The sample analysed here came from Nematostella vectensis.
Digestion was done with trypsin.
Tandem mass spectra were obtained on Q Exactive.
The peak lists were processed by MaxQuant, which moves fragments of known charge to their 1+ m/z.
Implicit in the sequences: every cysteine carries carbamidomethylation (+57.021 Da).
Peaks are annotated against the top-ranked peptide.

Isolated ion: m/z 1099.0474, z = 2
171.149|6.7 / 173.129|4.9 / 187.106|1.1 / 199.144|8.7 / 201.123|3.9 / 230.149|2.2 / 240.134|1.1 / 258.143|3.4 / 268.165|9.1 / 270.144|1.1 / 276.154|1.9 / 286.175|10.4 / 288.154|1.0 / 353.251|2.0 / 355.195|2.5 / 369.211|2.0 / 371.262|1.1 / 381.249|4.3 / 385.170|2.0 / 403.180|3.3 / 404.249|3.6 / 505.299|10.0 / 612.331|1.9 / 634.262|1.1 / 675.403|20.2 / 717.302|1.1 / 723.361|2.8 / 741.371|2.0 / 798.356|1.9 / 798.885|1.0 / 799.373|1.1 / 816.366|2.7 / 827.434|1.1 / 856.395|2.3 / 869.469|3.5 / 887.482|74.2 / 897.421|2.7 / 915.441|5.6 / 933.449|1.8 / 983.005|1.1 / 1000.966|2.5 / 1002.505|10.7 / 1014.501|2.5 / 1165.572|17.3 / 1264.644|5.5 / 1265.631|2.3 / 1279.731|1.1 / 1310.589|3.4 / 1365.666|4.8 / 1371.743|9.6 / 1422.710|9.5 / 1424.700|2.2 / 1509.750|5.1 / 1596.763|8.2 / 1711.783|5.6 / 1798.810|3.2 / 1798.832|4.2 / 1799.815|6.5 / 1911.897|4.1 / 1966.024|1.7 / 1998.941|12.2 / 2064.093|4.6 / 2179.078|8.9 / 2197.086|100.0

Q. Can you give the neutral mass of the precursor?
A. 2196.080 Da [(m/z − 1.00728) × 2].

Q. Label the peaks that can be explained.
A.
171.149: a2
173.129: int. SL-CO
187.106: int. VS
199.144: b2
201.123: int. SL
230.149: int. TK
258.143: y2-H2O
268.165: b3-H2O
270.144: int. SLS-H2O
276.154: y2
286.175: b3
288.154: int. SLS
381.249: b4-H2O
403.180: int. SLSD
404.249: y3
505.299: y4
612.331: int. PDGITK
675.403: y6
798.885: y15²⁺
856.395: y16²⁺
869.469: y8-H2O
887.482: y8
915.441: b10-H2O
933.449: b10
1002.505: y9
1014.501: b11-H2O
1165.572: y10
1264.644: y11
1310.589: b13
1365.666: y12
1422.710: y13
1509.750: y14
1596.763: y15
1711.783: y16
1798.832: y17
1911.897: y18
1998.941: y19
2197.086: precursor

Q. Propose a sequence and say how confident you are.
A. VVSLSDSSGTVYDPDGITKEK (confident, 99%)

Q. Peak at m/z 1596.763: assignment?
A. m/z: 1596.763 | Ion: y15 | Description: the last 15 residues (SSGTVYDPDGITKEK), charge 1+

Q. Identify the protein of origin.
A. Glutamate dehydrogenase (NEMVEDRAFT_v1g227888, A7RFX2), residues 264 to 284.

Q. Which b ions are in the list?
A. b2, b3, b10 and b13.